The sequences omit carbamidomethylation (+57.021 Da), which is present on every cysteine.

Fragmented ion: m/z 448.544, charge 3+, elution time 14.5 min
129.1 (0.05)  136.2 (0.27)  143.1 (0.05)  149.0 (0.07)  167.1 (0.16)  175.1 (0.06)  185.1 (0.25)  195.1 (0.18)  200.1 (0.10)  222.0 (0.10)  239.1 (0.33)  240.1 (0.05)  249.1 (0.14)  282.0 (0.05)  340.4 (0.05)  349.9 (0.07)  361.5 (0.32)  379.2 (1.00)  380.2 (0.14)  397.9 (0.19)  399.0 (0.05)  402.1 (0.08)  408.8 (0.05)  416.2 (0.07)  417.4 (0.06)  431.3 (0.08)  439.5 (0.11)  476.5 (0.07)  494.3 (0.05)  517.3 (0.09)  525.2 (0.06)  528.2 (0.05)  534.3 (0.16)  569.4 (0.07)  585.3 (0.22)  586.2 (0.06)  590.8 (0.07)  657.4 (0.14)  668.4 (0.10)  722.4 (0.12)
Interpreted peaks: 185.1 [y1 +R(+10.01)] | 528.2 [y5] | 585.3 [y6 +G] | 722.4 [y7 +H] | 361.5 [y7++] | 534.3 [y10++ +DTE] | 590.8 [y11++ +I] | 408.8 [b7++] | 167.1 [y1-H2O] | 239.1 [y2-NH3] | 249.1 [a2] | 136.2 [Y immonium] | 586.2 [y6 isotope]
Interpretation: YIDTEHGGSQAR(+10.01) [99%]
Mods: a heavy SILAC label on R12; Elemental formula: C49[13C]6H84N14[15N]4O21; Calculated monoisotopic mass: 1342.6141 Da; Share of listed intensity explained: 41%; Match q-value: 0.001; Measured neutral mass: 1342.610 Da

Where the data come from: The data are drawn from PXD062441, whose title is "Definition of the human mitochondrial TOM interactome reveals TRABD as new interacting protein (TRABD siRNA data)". The sample analysed here came from Homo sapiens. Recorded for this sample: strain: HEK293 Flp-In T-REx; material: whole cell lysate; medium: SILAC DMEM high glucose with 10% dialyzed FBS; time: 72 h after siRNA transfection; silac mix: TRABD siRNA versus non-targeting siRNA. Proteolytic enzyme: trypsin. Acquisition: HCD on Orbitrap Ascend. Expect fragment mass errors of up to 0.5 m/z.